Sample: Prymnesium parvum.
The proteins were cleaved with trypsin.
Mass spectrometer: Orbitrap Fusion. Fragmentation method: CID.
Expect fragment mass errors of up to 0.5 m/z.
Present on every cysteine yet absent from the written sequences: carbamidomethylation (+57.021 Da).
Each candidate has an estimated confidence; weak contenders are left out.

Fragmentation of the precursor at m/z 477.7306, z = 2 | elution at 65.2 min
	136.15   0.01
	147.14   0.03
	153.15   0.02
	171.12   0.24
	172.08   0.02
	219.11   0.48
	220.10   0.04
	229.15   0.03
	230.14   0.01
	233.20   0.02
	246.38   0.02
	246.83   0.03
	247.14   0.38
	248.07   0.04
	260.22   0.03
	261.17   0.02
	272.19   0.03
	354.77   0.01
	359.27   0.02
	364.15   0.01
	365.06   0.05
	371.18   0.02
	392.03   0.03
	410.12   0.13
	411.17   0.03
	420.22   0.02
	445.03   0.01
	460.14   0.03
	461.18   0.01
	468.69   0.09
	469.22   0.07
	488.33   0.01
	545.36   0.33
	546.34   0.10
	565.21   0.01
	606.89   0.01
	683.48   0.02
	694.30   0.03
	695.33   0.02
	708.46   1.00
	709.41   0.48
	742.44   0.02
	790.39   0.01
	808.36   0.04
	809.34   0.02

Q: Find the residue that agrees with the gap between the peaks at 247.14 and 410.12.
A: Observed 162.98, residue mass 163.06, matched to tyrosine (Y).

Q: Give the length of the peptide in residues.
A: 8 residues in total.

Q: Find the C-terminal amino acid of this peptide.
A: Lysine (K).

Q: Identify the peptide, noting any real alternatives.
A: DMYGEVLK, probability 99%

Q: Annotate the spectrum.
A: {"136.15": "immonium Y", "147.14": "y1", "171.12": "y3-H2O²⁺", "219.11": "a2", "229.15": "b2-H2O", "247.14": "b2", "260.22": "y2", "359.27": "y3", "392.03": "b3-H2O", "410.12": "b3", "411.17": "b3 isotope", "468.69": "prec-H2O²⁺", "545.36": "y5", "546.34": "y5 isotope", "695.33": "b6", "708.46": "y6", "709.41": "y6 isotope", "790.39": "b7-H2O", "808.36": "b7", "809.34": "b7 isotope"}